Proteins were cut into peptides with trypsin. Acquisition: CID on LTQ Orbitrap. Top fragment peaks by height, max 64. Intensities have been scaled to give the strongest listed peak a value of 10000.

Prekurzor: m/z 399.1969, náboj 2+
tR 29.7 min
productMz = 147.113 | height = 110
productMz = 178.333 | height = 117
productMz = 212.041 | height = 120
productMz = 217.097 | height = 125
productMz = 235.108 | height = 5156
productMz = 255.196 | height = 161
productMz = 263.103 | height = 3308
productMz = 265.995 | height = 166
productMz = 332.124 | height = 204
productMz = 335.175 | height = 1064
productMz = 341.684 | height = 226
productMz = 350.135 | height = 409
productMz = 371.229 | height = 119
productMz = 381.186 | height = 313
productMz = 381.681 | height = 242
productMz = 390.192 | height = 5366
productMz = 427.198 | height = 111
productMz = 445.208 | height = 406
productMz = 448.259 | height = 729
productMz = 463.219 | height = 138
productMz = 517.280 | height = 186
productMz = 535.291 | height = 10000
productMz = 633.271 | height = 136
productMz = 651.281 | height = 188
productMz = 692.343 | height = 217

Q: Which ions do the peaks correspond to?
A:
535.291	y5
390.192	prec-H2O^2
235.108	a2
263.103	b2
335.175	y3
448.259	y4
350.135	b3
445.208	b4-H2O
341.684	y6^2
332.124	b3-H2O
651.281	b6
517.280	y5-H2O
463.219	b4
633.271	b6-H2O
147.113	y1

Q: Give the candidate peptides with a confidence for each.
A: DFSLGMK (99%)